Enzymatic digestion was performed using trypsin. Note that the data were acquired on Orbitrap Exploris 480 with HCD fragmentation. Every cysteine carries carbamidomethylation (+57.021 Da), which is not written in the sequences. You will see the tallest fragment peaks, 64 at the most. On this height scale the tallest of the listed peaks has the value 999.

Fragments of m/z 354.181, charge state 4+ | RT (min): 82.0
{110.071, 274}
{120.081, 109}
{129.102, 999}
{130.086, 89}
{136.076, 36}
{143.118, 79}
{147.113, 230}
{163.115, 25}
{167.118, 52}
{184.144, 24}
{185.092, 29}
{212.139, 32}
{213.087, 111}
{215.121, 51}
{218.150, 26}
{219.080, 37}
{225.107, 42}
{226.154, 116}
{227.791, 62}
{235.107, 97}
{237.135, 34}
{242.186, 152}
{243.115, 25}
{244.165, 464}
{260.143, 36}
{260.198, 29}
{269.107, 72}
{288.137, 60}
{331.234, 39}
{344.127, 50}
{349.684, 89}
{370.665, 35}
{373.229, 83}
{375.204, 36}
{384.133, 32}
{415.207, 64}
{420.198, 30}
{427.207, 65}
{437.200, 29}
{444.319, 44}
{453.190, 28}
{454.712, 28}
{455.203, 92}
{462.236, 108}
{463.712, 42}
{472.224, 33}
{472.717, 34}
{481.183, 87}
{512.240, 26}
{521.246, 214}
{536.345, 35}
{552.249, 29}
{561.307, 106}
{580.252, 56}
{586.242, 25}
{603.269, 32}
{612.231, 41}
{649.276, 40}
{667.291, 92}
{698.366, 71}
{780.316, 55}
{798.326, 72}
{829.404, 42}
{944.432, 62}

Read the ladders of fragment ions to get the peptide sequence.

The neutral mass is 1412.695 Da for the 4+ precursor at m/z 354.181.

Take water plus a proton (19.018) as the start and read the y series from the C-terminus:
y1 147.113: +128.095 = K
y2 244.165: +97.052 = P
y3 375.204: +131.039 = M
y4 462.236: +87.032 = S
y5 561.307: +99.071 = V
y6 698.366: +137.059 = H
y7 829.404: +131.038 = M
y8 944.432: +115.028 = D
Gap between the last y ion and the whole peptide (MH+): 469.27 = a gap that this step does not resolve

b ladder, read from the N-terminal end, beginning with a proton (1.007):
b2 242.186: +241.179 = a mass that would fit K + L/I
b3 373.229: +131.043 = M

Across the two ladders, b 373.229 to the complement of y 944.432: 97.05 = P

These singly charged ions give only part of the sequence: <241.179>MPDMHVSMPK.

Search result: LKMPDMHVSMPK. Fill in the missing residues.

LK weighs 241.179, for the gap of 241.179.
Peptide mass: 1412.698 Da (calculated).

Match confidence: 99%
Interpreted peaks: 110.071 = imm(H); 129.102 = y1-H2O; 130.086 = y1-NH3; 147.113 = y1; 185.092 = PD-CO internal; 213.087 = PD internal; 219.080 = SM internal; 226.154 = y2-H2O; 237.135 = HV internal; 242.186 = b2; 244.165 = y2; 260.143 = KM internal; 269.107 = MH internal; 344.127 = MPD internal; 349.684 = y6++; 373.229 = b3; 375.204 = y3; 384.133 = DMH internal; 415.207 = y7++; 427.207 = b7++; 462.236 = y4; 463.712 = y8-H2O++; 472.224 = KMPD internal; 472.717 = y8++; 481.183 = PDMH internal; 512.240 = y9-H2O++; 521.246 = y9++; 561.307 = y5; 580.252 = PDMHV internal; 667.291 = PDMHVS internal; 698.366 = y6; 829.404 = y7; 944.432 = y8